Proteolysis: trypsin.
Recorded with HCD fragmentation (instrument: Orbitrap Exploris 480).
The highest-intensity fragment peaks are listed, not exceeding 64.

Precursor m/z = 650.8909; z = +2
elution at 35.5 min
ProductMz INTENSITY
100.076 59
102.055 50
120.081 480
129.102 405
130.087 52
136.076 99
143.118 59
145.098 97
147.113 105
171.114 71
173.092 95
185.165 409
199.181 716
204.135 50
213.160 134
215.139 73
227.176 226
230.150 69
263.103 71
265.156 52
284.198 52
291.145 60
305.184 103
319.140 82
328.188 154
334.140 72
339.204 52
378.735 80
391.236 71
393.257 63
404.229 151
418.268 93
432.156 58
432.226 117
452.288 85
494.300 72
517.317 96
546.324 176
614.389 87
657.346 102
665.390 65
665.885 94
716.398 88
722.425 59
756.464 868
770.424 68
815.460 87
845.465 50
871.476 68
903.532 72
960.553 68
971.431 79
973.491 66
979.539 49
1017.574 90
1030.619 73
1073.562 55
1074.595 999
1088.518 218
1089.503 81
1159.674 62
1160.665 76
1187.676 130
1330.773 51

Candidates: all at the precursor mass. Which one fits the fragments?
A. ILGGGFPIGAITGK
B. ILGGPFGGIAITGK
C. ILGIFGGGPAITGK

Answer: A

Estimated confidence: 99%
Annotated peaks: 1074.595 (y12) | 756.464 (y8) | 199.181 (a2) | 120.081 (imm F) | 129.102 (y1-H2O) | 227.176 (b2) | 546.324 (y6) | 1187.676 (y13) | 147.113 (y1) | 305.184 (y3) | 418.268 (y4) | 1017.574 (y11) | 452.288 (internal PIGAI) | 319.140 (internal GGGF) | 378.735 (y8++) | 215.139 (internal IT) | 903.532 (y9) | 171.114 (internal LG) | 960.553 (y10) | 143.118 (internal LG-CO) | 130.087 (y1-NH3) | 284.198 (b3) | 339.204 (internal PIGA) | 204.135 (y2)